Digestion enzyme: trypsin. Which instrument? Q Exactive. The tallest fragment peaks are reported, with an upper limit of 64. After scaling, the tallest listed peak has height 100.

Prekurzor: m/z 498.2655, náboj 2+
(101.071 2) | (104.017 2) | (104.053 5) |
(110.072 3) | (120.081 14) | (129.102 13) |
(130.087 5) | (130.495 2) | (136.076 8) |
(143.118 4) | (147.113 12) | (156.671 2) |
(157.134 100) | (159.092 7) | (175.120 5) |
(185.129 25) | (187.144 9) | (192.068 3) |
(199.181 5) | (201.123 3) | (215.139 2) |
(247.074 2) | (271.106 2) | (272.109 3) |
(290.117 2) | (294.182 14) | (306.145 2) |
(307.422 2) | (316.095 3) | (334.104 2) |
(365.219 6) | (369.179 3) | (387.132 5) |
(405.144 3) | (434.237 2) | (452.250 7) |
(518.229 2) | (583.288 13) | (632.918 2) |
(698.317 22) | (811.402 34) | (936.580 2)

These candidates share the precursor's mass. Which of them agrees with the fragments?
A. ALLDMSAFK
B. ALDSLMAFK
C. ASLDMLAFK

It is A, ALLDMSAFK. The matched b and y ions number 8 for A, 5 for B and 4 for C.

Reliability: 99%
Matched peaks: 157.134 (a2), 811.402 (y7), 185.129 (b2), 698.317 (y6), 120.081 (immonium F), 294.182 (y2), 129.102 (y1-H2O), 583.288 (y5), 147.113 (y1), 452.250 (y4), 365.219 (y3), 130.087 (y1-NH3), 104.053 (immonium M), 405.144 (int DMSA), 272.109 (int MSA-H2O), 306.145 (int SAF), 247.074 (int DM), 434.237 (y4-H2O), 290.117 (int MSA)